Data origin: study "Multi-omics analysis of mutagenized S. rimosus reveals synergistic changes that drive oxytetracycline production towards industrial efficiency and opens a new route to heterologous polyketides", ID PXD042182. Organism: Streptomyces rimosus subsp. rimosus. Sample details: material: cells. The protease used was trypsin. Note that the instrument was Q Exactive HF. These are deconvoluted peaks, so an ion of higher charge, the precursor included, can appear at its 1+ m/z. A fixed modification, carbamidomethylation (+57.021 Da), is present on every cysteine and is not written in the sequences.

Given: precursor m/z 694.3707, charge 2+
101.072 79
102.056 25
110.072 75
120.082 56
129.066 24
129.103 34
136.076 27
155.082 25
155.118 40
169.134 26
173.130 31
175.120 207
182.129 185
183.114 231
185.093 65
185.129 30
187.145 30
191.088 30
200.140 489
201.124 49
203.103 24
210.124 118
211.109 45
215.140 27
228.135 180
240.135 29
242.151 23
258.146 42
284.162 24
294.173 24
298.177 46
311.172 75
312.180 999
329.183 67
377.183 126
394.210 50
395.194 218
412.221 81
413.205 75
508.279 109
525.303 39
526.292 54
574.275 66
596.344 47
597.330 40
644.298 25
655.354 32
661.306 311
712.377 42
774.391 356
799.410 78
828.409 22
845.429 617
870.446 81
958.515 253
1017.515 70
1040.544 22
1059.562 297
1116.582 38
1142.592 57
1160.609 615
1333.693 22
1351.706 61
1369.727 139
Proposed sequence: QVTTLALSFDHR
Conf.: high, 99%
Calculated mass: 1386.7256 Da
Matched intensity: 77%
Bond coverage: 9 of 11
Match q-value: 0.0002
Organism: Streptomyces rimosus
Matched peaks: 175.12 is y1; 312.18 is y2; 574.28 is y4; 661.31 is y5; 774.39 is y6; 845.43 is y7; 958.52 is y8; 1059.56 is y9; 1160.61 is y10; 228.14 is b2; 329.18 is b3; 828.41 is y7-NH3; 1142.59 is y10-H2O; 210.12 is b2-H2O; 211.11 is b2-NH3; 311.17 is b3-H2O; 412.22 is b4-H2O; 413.21 is b4-NH3; 525.30 is b5-H2O; 526.29 is b5-NH3; 596.34 is b6-H2O; 597.33 is b6-NH3; 101.07 is a1; 200.14 is a2; 173.13 is internal VT-CO; 183.11 is internal VT-H2O; 185.09 is internal TT-H2O; 185.13 is internal LA; 187.15 is internal TL-CO; 201.12 is internal VT; 203.10 is internal TT; 215.14 is internal TL; 110.07 is H immonium; 120.08 is F immonium